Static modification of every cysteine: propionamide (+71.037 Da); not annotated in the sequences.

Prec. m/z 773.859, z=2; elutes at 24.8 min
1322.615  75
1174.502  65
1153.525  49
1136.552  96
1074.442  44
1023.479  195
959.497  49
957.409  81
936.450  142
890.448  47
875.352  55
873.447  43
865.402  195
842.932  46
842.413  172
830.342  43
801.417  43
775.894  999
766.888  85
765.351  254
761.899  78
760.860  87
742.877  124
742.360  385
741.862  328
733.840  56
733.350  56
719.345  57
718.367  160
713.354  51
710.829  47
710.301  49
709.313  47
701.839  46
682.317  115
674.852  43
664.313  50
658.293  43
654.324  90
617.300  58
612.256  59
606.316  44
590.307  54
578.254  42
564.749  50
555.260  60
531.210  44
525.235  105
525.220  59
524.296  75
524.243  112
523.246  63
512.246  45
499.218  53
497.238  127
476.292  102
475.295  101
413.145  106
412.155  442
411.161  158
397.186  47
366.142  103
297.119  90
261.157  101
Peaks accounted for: y2 (261.157), b3-NH3 (297.119), b4 (411.161), y4 (475.295), y9++ (512.246), b5 (524.243), y5 (590.307), y11++ (617.300), a7 (654.324), b7-H2O (664.313), b7 (682.317), y6 (718.367), p-CH4SO++ (741.862), p-CH4SO++ M+1 (742.360), p-NH3++ (765.351), y7 (865.402), y8 (936.450), b9 (957.409), y9 (1023.479), y10 (1136.552)
Sequence: QNAD[Dehydrated]ISAM[Oxidation]QDTINK
Assignment confidence: fairly confident
Next best: none in contention
Mods: dehydration on D4 and oxidation on M8 | Theoretical neutral mass: 1545.7093 Da | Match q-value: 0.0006 | Protein match: Neurofilament light polypeptide (NEFL, P07196) | Organism: Homo sapiens | Neutral mass: 1545.703 Da | Residues the ladder does not order: Q1-A3, T11-I12, N13-K14

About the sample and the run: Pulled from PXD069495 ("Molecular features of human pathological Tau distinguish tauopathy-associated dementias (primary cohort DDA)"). The sample under study is from Homo sapiens. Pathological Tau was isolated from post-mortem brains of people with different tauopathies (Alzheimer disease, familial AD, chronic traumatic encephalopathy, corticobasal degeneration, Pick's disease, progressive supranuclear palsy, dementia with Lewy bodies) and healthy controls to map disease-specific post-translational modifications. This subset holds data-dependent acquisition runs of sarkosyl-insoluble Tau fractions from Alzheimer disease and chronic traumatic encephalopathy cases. Sample conditions: material: cerebral cortex; clinical group: chronic traumatic encephalopathy; extract: sarkosyl-insoluble fraction. enzyme=trypsin. Spectra were acquired on timsTOF Pro.